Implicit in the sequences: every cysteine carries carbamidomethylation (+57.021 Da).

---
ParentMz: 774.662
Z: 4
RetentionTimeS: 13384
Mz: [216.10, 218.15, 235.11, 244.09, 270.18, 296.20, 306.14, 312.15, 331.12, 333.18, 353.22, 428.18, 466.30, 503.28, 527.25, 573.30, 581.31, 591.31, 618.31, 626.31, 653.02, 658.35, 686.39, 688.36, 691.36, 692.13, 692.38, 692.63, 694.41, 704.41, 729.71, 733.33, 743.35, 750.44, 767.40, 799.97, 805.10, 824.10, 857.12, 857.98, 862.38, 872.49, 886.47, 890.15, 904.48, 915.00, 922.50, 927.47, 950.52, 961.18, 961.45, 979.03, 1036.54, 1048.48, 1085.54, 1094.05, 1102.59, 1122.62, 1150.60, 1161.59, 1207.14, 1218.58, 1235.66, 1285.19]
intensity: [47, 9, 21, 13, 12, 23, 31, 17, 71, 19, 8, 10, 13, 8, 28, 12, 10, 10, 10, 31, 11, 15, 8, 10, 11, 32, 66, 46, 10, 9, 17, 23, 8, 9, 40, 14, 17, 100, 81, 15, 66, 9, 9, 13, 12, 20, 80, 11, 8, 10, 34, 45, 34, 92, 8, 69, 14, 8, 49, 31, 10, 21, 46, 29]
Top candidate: SGADPVVGLLDDGADDVLRKPFGLEELAAR (prob. 0.90)
Formula: C135H219N37O46
Intensity explained: 60%
Bonds covered: 16 of 29
Ion assignments:
mz,ion
216.10,b3
244.09,internal-GAD
270.18,internal-VGL
296.20,internal-PVV
312.15,internal-DPV
331.12,b4
353.22,internal-PVVG
428.18,b5
466.30,internal-PVVGL
527.25,b6
626.31,b7
653.02,y18 3+
688.36,y6
691.36,y19 3+
729.71,y20 3+
750.44,y13 2+
767.40,y21 3+
799.97,y14 2+
805.10,y22 3+
824.10,y23 3+
857.12,y24 3+
890.15,y25 3+
915.00,y16 2+
922.50,y26 3+
950.52,y17 2+
979.03,y18 2+
1036.54,y19 2+
1094.05,y20 2+
1102.59,y10
1150.60,y21 2+
1207.14,y22 2+
1235.66,y23 2+
1285.19,y24 2+
Probable co-eluting peptide: SFALTALAEAEGISVEDDAVDAK [z=3] - y2 218.15, b2 235.11, b3 306.14, y3 333.18, y5 503.28, b6 591.31, y6 618.31, y7 733.33, y8 862.38, b9 904.48, y9 961.45, y10 1048.48, y12 1218.58

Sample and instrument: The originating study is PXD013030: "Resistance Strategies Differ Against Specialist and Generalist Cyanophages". The study examines how naturally resistant marine Synechococcus cyanobacteria resist infection by specialist and generalist cyanophages, and whether resistance acts outside the cell (blocking entry) or inside it (arrest during infection). Proteomics was run on cyanobacterial cultures infected with cyanophages, plus an uninfected culture. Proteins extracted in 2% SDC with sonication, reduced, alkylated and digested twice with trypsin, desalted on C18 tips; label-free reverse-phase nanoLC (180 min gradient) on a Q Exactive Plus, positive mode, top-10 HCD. Experimental condition: organism: Synechococcus; treatment: cyanophage infection. Proteins were digested with trypsin. Fragmentation: HCD.